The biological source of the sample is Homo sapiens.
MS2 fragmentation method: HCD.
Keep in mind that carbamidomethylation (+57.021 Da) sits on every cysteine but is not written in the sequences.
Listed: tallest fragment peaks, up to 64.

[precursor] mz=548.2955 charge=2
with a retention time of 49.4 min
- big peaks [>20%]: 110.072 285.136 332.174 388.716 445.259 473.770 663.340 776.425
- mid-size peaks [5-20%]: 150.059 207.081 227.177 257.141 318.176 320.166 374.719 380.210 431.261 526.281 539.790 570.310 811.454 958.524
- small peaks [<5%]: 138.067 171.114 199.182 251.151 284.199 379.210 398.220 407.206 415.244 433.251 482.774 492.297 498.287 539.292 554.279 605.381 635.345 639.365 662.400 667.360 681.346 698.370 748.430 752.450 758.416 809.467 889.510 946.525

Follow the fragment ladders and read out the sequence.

At charge 2+, a precursor m/z of 548.2955 gives a neutral mass of 1094.576 Da.

Reading the y ions from the C-terminus, with water plus a proton (19.018) as the start:
y1 150.059: +131.041 = M
y2 207.081: +57.022 = G
y3 320.166: +113.085 = L/I
y4 433.251: +113.085 = L/I
y5 570.310: +137.059 = H
y6 698.370: +128.060 = Q
y7 811.454: +113.084 = L/I
y8 958.524: +147.070 = F
Delta mass, final y ion to intact peptide (MH+): 137.06 = H

The b series goes from the N-terminus, and its starting value is a proton (1.007):
b2 285.136: +284.129 = a gap, perhaps F + H
b3 398.220: +113.084 = L/I
b4 526.281: +128.061 = Q
b5 663.340: +137.059 = H
b6 776.425: +113.085 = L/I
b7 889.510: +113.085 = L/I
b8 946.525: +57.015 = G
The whole peptide (MH+ - H2O) lies 131.05 above the last b ion, matching M

Peptide: HFLQHLLGM | calculated mass: 1094.570 Da. The steps do not tell L from I, so the letters chosen there are not shown by the ladders.

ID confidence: high
Peaks accounted for: 110.072 [imm H]; 150.059 [y1]; 171.114 [int LG]; 199.182 [int LL-CO]; 207.081 [y2]; 227.177 [int LL]; 251.151 [int HL]; 257.141 [a2]; 284.199 [int LLG]; 285.136 [b2]; 320.166 [y3]; 332.174 [b5++]; 379.210 [int LQH]; 380.210 [b3-H2O]; 388.716 [b6++]; 398.220 [b3]; 433.251 [y4]; 445.259 [b7++]; 473.770 [b8++]; 492.297 [int LQHL]; 498.287 [a4]; 526.281 [b4]; 539.292 [p-H2O++]; 539.790 [p-H2O++ isotope]; 570.310 [y5]; 635.345 [a5]; 663.340 [b5]; 681.346 [y6-NH3]; 698.370 [y6]; 748.430 [a6]; 758.416 [b6-H2O]; 776.425 [b6]; 811.454 [y7]; 889.510 [b7]; 946.525 [b8]; 958.524 [y8]